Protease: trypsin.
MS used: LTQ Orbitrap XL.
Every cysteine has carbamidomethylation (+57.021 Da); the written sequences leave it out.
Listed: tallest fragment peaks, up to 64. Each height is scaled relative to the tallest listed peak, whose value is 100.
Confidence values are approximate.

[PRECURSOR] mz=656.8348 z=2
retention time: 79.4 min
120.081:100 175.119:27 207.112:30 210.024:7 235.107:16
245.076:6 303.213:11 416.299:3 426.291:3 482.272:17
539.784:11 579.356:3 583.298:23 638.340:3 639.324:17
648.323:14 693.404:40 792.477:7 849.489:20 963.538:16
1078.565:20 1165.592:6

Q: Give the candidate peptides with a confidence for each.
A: FSDNGVNYIKR (99%)

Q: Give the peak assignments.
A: immonium F 120.08; y(1) 175.12; a(2) 207.11; b(2) 235.11; y(2) 303.21; y(3) 416.30; y(8)^2 482.27; y(9)^2 539.78; y(4) 579.36; y(10)^2 583.30; parent-NH3^2 648.32; y(5) 693.40; y(6) 792.48; y(7) 849.49; y(8) 963.54; y(9) 1078.57; y(10) 1165.59

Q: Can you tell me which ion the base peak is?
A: You are looking at immonium F at m/z 120.081, which corresponds to the immonium ion of phenylalanine.

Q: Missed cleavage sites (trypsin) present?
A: After K10; 1 in total.

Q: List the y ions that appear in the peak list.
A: y1, y2, y3, y4, y5, y6, y7, y8, y9 and y10.